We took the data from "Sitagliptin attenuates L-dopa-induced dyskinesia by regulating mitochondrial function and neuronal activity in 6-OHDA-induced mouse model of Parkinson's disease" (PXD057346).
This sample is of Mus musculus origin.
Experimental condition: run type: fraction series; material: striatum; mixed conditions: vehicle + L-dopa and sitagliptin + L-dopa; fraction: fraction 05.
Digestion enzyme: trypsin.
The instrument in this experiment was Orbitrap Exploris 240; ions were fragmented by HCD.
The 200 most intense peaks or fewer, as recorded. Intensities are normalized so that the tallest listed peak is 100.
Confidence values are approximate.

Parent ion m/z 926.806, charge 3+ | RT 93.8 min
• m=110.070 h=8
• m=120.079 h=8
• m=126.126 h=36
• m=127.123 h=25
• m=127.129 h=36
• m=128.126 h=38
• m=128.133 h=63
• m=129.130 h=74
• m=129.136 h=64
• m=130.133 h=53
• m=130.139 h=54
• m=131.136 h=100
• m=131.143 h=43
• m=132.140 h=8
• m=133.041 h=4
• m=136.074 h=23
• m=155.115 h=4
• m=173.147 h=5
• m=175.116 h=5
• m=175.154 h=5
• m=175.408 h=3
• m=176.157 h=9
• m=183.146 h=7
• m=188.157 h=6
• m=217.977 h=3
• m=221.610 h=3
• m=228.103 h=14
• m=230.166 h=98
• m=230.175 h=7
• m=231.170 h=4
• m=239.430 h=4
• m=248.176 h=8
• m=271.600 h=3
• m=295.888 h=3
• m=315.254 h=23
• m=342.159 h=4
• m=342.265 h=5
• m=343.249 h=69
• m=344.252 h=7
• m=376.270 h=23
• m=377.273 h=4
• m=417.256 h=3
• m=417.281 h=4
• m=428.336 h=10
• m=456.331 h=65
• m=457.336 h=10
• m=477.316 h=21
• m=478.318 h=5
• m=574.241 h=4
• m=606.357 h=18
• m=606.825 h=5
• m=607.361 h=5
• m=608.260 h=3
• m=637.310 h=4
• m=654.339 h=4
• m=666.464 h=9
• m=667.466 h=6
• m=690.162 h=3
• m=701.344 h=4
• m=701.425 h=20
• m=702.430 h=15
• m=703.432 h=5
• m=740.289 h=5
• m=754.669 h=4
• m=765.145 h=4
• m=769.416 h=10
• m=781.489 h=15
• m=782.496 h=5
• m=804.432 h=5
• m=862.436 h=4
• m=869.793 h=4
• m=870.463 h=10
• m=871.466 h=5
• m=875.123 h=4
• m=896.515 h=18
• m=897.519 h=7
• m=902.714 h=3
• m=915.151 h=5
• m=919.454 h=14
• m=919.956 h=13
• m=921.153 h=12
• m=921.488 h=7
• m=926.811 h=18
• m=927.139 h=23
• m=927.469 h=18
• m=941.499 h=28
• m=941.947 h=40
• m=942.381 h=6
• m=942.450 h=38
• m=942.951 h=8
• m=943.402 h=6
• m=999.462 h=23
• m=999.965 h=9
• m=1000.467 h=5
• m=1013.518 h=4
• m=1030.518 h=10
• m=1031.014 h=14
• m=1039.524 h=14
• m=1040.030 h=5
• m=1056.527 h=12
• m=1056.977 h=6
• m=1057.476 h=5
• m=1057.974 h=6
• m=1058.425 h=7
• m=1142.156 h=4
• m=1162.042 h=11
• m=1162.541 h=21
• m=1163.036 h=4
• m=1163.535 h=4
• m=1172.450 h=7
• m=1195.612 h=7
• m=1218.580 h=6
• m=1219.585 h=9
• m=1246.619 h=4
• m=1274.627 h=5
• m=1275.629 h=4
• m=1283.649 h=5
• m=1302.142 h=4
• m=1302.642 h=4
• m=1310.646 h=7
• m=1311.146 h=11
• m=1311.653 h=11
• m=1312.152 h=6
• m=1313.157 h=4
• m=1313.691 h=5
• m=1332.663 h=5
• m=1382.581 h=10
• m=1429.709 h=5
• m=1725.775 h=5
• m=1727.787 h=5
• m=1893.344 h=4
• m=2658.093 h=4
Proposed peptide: (tmt)-LLPLN(deam)DC(cam)RYALYDATYETK(tmt)
Match confidence: 0.99
Mods: a TMT 6/10/11-plex tag on the N-terminus, deamidation on N5, carbamidomethylation on C7 and a TMT 6/10/11-plex tag on K19 | Elemental formula: C120[13C]8H198N26[15N]2O38S | Theoretical neutral mass: 2777.4352 Da | Matched intensity: 78% | Bonds covered: 15 of 18 | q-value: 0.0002 | Source protein: Cofilin-2 (Cfl2, P45591) | Observed mass: 2777.396 Da | Residues whose order the peaks leave open: P3-L4, C7-R8, Y9-A10
Peaks accounted for: 126.13 = reporter, 127.12 = reporter, 127.13 = reporter, 128.13 = reporter, 128.13 = reporter, 129.13 = reporter, 129.14 = reporter, 130.13 = reporter, 130.14 = reporter, 131.14 = reporter, 131.14 = reporter, 132.14 = reporter isotope, 133.04 = immonium C(cam), 136.07 = immonium Y, 230.17 = cleaved tag, 231.17 = cleaved tag isotope, 315.25 = a(1), 343.25 = b(1), 344.25 = b(1) isotope, 376.27 = y(1), 377.27 = y(1) isotope, 428.34 = a(2), 456.33 = b(2), 457.34 = b(2) isotope, 477.32 = y(2), 478.32 = y(2) isotope, 606.36 = y(3), 606.83 = b(8)++, 607.36 = y(3) isotope, 666.46 = b(4), 667.47 = b(4) isotope, 769.42 = y(4), 781.49 = b(5), 782.50 = b(5) isotope, 870.46 = y(5), 871.47 = y(5) isotope, 896.52 = b(6), 897.52 = b(6) isotope, 919.45 = b(13)++, 919.96 = b(13)++ isotope, 926.81 = prec+++, 927.14 = prec+++ isotope, 927.47 = prec+++ 2nd isotope, 941.50 = y(6), 941.95 = y(13)++, 942.45 = y(13)++ isotope, 942.95 = y(13)++ 2nd isotope, 999.46 = y(14)++, 999.97 = y(14)++ isotope, 1000.47 = y(14)++ 2nd isotope, 1039.52 = b(7)-NH3, 1056.53 = y(7), 1056.98 = y(15)++, 1057.48 = y(15)++ isotope, 1057.97 = y(15)++ 2nd isotope, 1162.04 = y(17)++, 1162.54 = y(17)++ isotope, 1163.04 = y(17)++ 2nd isotope, 1163.54 = y(17)++ 3rd isotope, 1195.61 = b(8)-NH3, 1218.58 = y(18)++, 1219.59 = y(8), 1332.66 = y(9), 1429.71 = b(10)-NH3